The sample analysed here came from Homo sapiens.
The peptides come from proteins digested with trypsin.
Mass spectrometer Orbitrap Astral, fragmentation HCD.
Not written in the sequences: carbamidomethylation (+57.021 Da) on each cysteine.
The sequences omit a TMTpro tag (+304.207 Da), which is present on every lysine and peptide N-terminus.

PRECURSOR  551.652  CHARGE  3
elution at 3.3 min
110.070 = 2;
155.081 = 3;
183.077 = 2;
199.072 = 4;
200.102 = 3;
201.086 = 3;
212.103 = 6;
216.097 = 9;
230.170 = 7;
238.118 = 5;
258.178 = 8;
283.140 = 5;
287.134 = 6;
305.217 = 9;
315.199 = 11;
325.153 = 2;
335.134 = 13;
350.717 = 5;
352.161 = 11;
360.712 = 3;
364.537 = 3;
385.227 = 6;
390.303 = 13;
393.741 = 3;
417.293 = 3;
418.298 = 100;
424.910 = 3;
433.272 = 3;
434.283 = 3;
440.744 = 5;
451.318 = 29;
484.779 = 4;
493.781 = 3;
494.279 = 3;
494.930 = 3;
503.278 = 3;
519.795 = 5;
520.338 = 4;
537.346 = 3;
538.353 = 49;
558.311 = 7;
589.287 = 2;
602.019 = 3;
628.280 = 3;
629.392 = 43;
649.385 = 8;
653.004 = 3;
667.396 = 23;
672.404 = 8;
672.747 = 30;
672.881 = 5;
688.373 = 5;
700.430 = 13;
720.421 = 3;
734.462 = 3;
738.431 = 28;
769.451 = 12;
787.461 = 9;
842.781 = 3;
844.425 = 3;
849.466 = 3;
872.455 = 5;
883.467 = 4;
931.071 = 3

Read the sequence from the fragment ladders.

The precursor sits at m/z 551.652 with charge 3+, so the neutral mass is 1651.934 Da.

The y series is read from the C-terminus and starts from water plus a proton (19.018):
y1 451.318: +432.300 = K(+304.21)
y2 538.353: +87.035 = S
y3 667.396: +129.043 = E
y4 738.431: +71.035 = A
Difference between MH+ and the last y ion: 914.51 = residues not identified by this step

b ladder, starting at 1.007 for a proton, read from the N-terminus:
b1 418.298: +417.291 = L/I with the terminal +304.21
b3 629.392: +211.094 = a gap that could be N + P
b4 700.430: +71.038 = A
b5 787.461: +87.031 = S

b 787.461 plus y 738.431 differs from the neutral mass plus two protons by 128.06 = Q

That gives L[211.094 Da]ASQAESK; these steps do not settle the rest. L is written for L/I.

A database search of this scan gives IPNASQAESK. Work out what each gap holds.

- PN: calculated 211.096, observed 211.094
Calculated mass 1651.939 Da; observed 1651.934 Da.

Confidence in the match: 99%
Annotation: 418.298 b1 | 538.353 y2 | 629.392 b3 | 451.318 y1 | 738.431 y4 | 667.396 y3 | 390.303 a1 | 700.430 b4 | 769.451 b5-H2O | 216.097 int(SQ) | 787.461 b5 | 649.385 y3-H2O | 287.134 int(ASQ) | 212.103 int(PN) | 283.140 int(PNA) | 520.338 y2-H2O | 360.712 y4-H2O^2+ | 849.466 y5-NH3 | 201.086 int(AE) | 200.102 int(QA) | 720.421 y4-H2O | 183.077 int(AE-H2O)